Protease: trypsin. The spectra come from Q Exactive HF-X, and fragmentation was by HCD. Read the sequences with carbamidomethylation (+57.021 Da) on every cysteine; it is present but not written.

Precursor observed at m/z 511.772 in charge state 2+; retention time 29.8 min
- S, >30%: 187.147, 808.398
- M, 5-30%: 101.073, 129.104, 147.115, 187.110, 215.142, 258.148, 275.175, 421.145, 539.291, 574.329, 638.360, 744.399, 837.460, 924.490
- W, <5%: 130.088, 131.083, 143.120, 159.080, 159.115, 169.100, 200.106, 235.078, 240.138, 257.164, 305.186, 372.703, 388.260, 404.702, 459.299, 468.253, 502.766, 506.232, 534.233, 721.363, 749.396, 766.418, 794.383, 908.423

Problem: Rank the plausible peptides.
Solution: TLSM(+15.99)DAIQK (confidence 99%)

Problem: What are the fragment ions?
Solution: 101.07 immonium Q; 129.10 y1-H2O; 130.09 y1-NH3; 147.12 y1; 187.15 a2; 215.14 b2; 235.08 internal SM(+15.99); 257.16 y2-H2O; 258.15 y2-NH3; 275.18 y2; 372.70 y7-CH4SO^2; 388.26 y3; 404.70 y7^2; 421.15 internal SM(+15.99)DA; 459.30 y4; 502.77 precursor-H2O^2; 574.33 y5; 721.36 y6; 744.40 y7-CH4SO; 808.40 y7
Likely co-fragmented peptide: VSAQVAYASK/2 at m/z 512.28, with 187.11 b2; 305.19 y3; 468.25 y4; 539.29 y5; 638.36 y6; 766.42 y7; 837.46 y8; 924.49 y9